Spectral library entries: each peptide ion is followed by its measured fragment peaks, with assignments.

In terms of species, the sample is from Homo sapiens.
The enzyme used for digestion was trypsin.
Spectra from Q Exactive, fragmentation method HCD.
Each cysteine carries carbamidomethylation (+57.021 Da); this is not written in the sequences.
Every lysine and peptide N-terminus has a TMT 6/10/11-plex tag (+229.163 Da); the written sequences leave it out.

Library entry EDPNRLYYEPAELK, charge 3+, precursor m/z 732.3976
120.081	60	?
136.076	248	imm(Y)
155.082	83	?
175.119	210	?
188.160	55	?
212.103	76	internal PN
230.170	943	tag ion
238.119	45	?
248.180	520	?
256.129	59	?
298.139	70	internal EPA
331.218	81	a(1)
343.253	48	?
359.213	256	b(1)
364.232	64	?
376.275	592	y(1)
393.748	48	y(5)^2
400.275	45	?
402.255	74	?
412.710	48	b(5)-NH3^2
420.244	86	?
441.208	84	?
458.236	149	?
472.297	160	?
473.328	164	?
474.240	999	b(2)
489.359	300	y(2)
570.307	48	?
605.304	55	?
618.401	168	y(3)
626.826	77	?
672.414	336	y(4)-NH3
689.438	80	y(4)
691.349	135	?
702.364	72	?
705.351	228	b(9)^2
726.049	58	?
726.719	47	p-NH3^3
786.492	600	y(5)
789.398	81	b(11)^2
791.406	205	?
793.420	49	?
824.409	74	b(5)-NH3
853.915	70	b(12)^2
861.475	421	y(12)^2
883.512	49	?
908.471	65	?
937.490	80	b(6)-NH3
983.503	65	?
1019.023	121	?
1019.527	195	?
1062.557	50	?
1063.559	55	?
1160.613	180	?
1222.155	49	?
1280.605	51	?
1322.693	45	?
1354.733	58	y(9)
1381.700	58	?
1451.079	51	?
1526.966	48	?
1564.825	69	?
1567.826	72	?
2055.953	68	?
Confidence: 0.99

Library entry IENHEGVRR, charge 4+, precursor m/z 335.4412
158.093	49	y(1)-NH3
175.119	598	y(1)
188.160	40	?
190.061	194	?
207.088	50	?
218.056	135	?
230.170	999	tag ion
235.082	157	?
235.645	52	y(4)-NH3^2
236.150	46	?
239.114	37	internal HE-CO
240.134	46	?
244.158	556	y(4)^2
247.196	152	?
251.809	269	y(6)^3
267.108	108	internal HE
272.171	52	?
272.468	51	?
278.472	586	?
297.167	37	?
299.160	39	?
299.675	237	y(5)-H2O^2
308.680	608	y(5)^2
314.194	293	y(2)-NH3
315.260	495	a(1)
318.119	54	?
321.158	37	?
326.682	109	?
326.933	38	?
330.687	95	?
331.185	287	p-NH3^4
331.208	120	?
331.435	131	p-NH3^4+i
339.154	43	?
339.692	385	?
343.254	617	b(1)
346.114	106	?
348.206	130	?
353.689	213	b(4)-NH3^2
364.124	89	?
368.697	51	y(6)-NH3^2
373.688	47	?
377.208	200	y(6)^2
389.210	88	?
404.121	37	?
412.188	35	?
413.261	37	y(3)-NH3
425.718	104	y(7)-NH3^2
442.241	119	internal EGVR
444.301	240	a(2)
460.251	125	?
470.283	286	y(4)-NH3
472.297	545	b(2)
472.719	43	?
481.232	55	?
487.310	49	y(4)
489.324	156	?
490.237	136	y(8)-NH3^2
556.321	41	?
558.345	98	a(3)
581.317	34	?
586.340	236	b(3)
599.327	161	y(5)-NH3
706.373	44	b(4)-NH3
Confidence: 0.99

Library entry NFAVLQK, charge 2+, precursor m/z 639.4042
120.081	87	imm(F)
124.087	70	?
136.076	61	?
155.082	41	?
159.092	140	?
173.149	108	?
175.119	105	?
176.159	55	?
186.153	56	?
188.160	86	?
229.167	36	?
230.170	999	tag ion
248.181	274	?
254.150	40	?
273.212	43	?
287.191	66	?
301.207	77	?
303.223	131	?
316.218	70	a(1)
317.202	39	?
331.218	194	?
344.213	188	b(1)
365.239	70	?
371.554	109	?
371.889	47	?
376.276	345	y(1)
390.562	90	?
390.897	38	?
414.292	36	?
418.926	44	?
433.297	130	?
463.286	96	a(2)
473.329	35	?
475.344	39	?
481.292	166	?
487.308	92	y(2)-NH3
491.280	150	b(2)
504.335	151	y(2)
534.323	48	a(3)
542.832	53	?
546.380	74	?
556.829	41	?
562.318	304	b(3)
585.339	139	?
616.892	36	?
617.419	225	y(3)
628.382	37	?
633.391	38	a(4)
659.336	36	?
661.387	212	b(4)
693.452	55	?
697.443	67	?
716.488	87	y(4)
748.457	36	?
774.469	114	b(5)
787.523	71	y(5)
902.531	41	b(6)
903.522	42	?
934.584	63	y(6)
946.592	128	?
1048.635	61	?
1119.672	76	?
1120.669	210	?
1123.677	162	?
Confidence: 0.99

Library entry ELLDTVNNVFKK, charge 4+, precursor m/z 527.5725
120.081	55	imm(F)
173.129	47	?
184.071	53	?
186.123	29	internal VN-CO
188.159	40	?
199.072	66	?
212.067	50	?
214.118	41	internal VN
229.093	130	internal NN
230.170	466	tag ion
248.181	32	?
328.162	55	internal VNN
331.218	80	a(1)
359.213	434	b(1)
366.769	30	?
367.270	273	y(2)^2
376.276	198	y(1)
386.260	41	?
427.763	102	?
440.303	84	?
440.804	957	y(3)^2
444.302	86	a(2)
445.798	54	?
472.297	572	b(2)
490.339	302	y(4)^2
495.331	51	?
530.333	64	?
538.847	65	y(5)-NH3^2
547.360	353	y(5)^2
552.350	33	?
552.847	41	?
557.385	53	a(3)
576.408	55	?
585.381	358	b(3)
587.357	37	?
595.868	275	y(6)-NH3^2
603.879	33	?
604.381	642	y(6)^2
609.864	69	?
628.421	32	?
645.403	36	y(7)-NH3^2
653.914	33	y(7)^2
699.407	48	?
700.408	999	b(4)
722.475	70	?
723.476	154	?
726.481	55	?
733.533	37	y(2)
757.419	87	?
773.461	88	a(5)
783.445	355	b(5)-H2O
801.455	448	b(5)
822.545	40	?
880.600	63	y(3)
882.513	41	b(6)-H2O
900.526	83	b(6)
936.585	56	?
1014.566	61	b(7)
1032.604	31	?
1033.607	73	?
1036.613	32	?
1049.630	57	?
1050.630	131	?
1053.635	51	?
Confidence: 0.99